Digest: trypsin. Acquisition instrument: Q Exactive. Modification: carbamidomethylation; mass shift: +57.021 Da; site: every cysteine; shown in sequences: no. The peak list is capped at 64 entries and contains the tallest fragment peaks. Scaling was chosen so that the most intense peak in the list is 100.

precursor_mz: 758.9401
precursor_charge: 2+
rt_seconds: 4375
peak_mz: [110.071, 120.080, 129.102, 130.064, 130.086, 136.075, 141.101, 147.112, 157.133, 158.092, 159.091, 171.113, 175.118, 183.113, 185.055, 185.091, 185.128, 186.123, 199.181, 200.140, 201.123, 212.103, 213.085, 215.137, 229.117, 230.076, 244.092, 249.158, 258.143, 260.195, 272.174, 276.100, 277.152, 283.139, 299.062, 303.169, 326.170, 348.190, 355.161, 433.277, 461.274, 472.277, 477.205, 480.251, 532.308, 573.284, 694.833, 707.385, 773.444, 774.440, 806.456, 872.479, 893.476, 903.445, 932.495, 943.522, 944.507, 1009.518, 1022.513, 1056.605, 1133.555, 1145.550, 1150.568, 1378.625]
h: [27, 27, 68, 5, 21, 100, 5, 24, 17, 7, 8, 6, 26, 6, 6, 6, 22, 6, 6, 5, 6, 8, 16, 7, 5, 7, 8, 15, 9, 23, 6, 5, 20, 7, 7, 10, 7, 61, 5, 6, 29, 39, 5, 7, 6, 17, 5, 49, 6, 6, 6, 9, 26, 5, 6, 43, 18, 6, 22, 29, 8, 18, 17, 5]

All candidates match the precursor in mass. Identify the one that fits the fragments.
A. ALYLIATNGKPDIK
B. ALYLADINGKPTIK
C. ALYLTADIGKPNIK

Answer: A
Match counts for b and y ions: 9 for A, 7 for B and 6 for C.

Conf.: very high
Fragment ions:
- 136.075: imm Y
- 129.102: y_1-H2O
- 348.190: b_3
- 943.522: y_9
- 472.277: y_4
- 461.274: b_4
- 1056.605: y_10
- 147.112: y_1
- 260.195: y_2
- 185.128: b_2
- 130.086: y_1-NH3
- 277.152: internal LY
- 157.133: a_2
- 213.085: internal PD
- 249.158: internal LY-CO
- 872.479: y_8
- 326.170: internal PDI
- 433.277: a_4
- 186.123: internal GK
- 185.091: internal PD-CO
- 201.123: internal DI-CO
- 229.117: internal DI